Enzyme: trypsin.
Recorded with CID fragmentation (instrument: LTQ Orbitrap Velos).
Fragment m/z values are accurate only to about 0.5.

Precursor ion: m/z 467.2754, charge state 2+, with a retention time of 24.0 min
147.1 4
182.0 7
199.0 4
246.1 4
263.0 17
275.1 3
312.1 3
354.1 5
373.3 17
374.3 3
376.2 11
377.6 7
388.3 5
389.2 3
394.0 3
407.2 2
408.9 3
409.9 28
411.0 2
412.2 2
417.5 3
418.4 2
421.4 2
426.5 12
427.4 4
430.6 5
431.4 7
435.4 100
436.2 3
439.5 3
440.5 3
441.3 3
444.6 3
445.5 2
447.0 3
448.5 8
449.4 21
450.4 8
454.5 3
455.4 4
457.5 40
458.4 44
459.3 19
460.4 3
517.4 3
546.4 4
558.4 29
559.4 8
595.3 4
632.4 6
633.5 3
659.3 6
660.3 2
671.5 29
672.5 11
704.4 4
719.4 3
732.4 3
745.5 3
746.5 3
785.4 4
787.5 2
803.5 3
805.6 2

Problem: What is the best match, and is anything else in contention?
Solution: DM[Oxidation]IVALKK
Reliability: near certain, 99%

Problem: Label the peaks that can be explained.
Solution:
m/z 147.1: y1
m/z 263.0: b2
m/z 275.1: y2
m/z 376.2: b3
m/z 388.3: y3
m/z 409.9: y7++
m/z 458.4: p-H2O++
m/z 459.3: y4
m/z 460.4: y4 iso1
m/z 546.4: b5
m/z 558.4: y5
m/z 559.4: y5 iso1
m/z 659.3: b6
m/z 660.3: b6 iso1
m/z 671.5: y6
m/z 672.5: y6 iso1
m/z 787.5: b7